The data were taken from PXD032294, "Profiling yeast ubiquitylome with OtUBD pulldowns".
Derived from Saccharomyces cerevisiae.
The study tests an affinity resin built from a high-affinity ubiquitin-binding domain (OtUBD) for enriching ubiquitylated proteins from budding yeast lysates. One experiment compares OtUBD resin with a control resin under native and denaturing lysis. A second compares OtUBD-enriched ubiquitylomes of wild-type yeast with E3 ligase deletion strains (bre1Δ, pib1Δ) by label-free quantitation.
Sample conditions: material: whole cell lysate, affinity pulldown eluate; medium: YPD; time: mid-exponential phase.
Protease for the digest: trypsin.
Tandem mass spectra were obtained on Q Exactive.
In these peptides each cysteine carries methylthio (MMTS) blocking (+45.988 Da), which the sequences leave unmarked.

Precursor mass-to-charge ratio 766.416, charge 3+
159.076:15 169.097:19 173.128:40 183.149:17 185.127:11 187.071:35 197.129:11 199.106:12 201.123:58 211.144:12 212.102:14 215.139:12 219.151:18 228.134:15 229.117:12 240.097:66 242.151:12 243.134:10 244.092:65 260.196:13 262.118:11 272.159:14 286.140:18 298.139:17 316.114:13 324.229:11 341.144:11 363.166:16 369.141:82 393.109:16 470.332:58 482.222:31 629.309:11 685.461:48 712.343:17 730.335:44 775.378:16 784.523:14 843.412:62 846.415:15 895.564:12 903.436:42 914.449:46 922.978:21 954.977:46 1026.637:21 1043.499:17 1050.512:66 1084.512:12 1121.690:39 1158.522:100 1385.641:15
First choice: (ac)-SREDLSIAEDLNQVSKPLLK
P(correct): 0.99
Mods: acetylation on the N-terminus | Calculated monoisotopic mass: 2296.2274 Da | Explained intensity: 37% | Bonds covered: 11 of 19 | From protein: Oxysterol-binding protein homolog 2 (OSH2, Q12451) | Position in protein: 2-21 | Organism: Saccharomyces cerevisiae | Precursor neutral mass: 2296.226 Da | Residues the ladder does not order: S1-S6, S15-K16, P17-L18, L19-K20
Ions assigned:
260.196	y2
272.159	internal SIA
316.114	internal AED
324.229	internal PLL
470.332	y4
685.461	y6
730.335	b6
784.523	y7
843.412	b7
895.564	y8-17
914.449	b8
1026.637	y9
1043.499	b9
1121.690	y10-18
1158.522	b10
1385.641	b12